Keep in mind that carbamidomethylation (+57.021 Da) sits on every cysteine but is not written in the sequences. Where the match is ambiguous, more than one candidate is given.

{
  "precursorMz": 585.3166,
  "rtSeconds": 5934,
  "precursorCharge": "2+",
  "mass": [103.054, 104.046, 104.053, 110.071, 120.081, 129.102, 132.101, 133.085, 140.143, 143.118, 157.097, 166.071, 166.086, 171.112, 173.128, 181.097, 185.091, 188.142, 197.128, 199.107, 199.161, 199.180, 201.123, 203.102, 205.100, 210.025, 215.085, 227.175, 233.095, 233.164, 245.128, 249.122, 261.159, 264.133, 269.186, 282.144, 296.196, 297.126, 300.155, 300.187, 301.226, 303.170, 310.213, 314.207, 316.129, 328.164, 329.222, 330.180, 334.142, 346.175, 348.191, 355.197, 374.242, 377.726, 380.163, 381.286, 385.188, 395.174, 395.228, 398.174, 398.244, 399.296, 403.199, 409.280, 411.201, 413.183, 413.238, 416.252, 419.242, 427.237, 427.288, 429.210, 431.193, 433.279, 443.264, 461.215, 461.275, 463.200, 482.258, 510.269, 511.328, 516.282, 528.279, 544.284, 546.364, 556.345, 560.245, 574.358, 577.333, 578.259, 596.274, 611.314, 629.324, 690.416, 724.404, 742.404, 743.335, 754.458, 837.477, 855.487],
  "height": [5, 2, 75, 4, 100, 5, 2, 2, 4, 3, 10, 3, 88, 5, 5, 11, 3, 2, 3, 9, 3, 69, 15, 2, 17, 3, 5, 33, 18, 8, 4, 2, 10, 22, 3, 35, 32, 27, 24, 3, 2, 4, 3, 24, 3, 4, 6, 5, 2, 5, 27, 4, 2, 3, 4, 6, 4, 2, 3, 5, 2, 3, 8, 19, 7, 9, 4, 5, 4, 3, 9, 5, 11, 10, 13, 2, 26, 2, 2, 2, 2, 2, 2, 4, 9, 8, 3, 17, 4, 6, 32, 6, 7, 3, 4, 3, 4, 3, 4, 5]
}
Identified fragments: 166.086: y1 +F, 297.126: y2 +M, 398.174: y3 +T, 596.274: y5 +PT, 743.335: y6 +F, 227.175: b2 +II, 314.207: b3 +S, 427.288: b4 +L, 574.358: b5 +F, 380.163: y3-18, 578.259: y5-18, 296.196: b3-18, 409.280: b4-18, 556.345: b5-18, 855.487: b8-18, 199.180: a2, 399.296: a4, 546.364: a5, 171.112: PT-28 internal, 173.128: IS-28 internal, 181.097: PT-18 internal, 185.091: TT-18 internal, 199.107: PT internal, 201.123: IS internal, 203.102: TT internal, 205.100: TM-28 internal, 215.085: TM-18 internal, 233.095: TM internal, 233.164: LF-28 internal, 245.128: FP internal, 261.159: LF internal, 282.144: PTT-18 internal, 300.155: PTT internal, 316.129: TTM-18 internal, 328.164: FPT-18 internal, 330.180: SLF-18 internal, 334.142: TTM internal, 346.175: FPT internal, 348.191: SLF internal, 431.193: PTTM internal, 461.275: ISLF internal, 104.053: Imm-M, 120.081: Imm-F
Putative IDs:
  IISLFPTTMF (0.99)
PTMs: none | Calculated mass: 1168.6202 Da | Precursor mass error: -1.3 ppm | Cleavages seen: 7 of 9 | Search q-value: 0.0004 | Protein match: NADH-ubiquinone oxidoreductase chain 5 (MT-ND5, P03915) | Residues: 45-54 | Species: Homo sapiens | Precursor neutral mass: 1168.619 Da | Residues whose order the peaks leave open: P6-T7

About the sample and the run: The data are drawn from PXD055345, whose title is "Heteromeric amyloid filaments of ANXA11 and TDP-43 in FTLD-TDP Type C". The sample under study is from Homo sapiens. The sample: material: prefrontal cortex, sarkosyl-insoluble filament extract; clinical group: FTLD-TDP type C; extract: sarkosyl-insoluble, chymotrypsin digest; fraction: 5. The peptides come from proteins digested with chymotrypsin. The spectra come from Q Exactive Plus, and fragmentation was by HCD.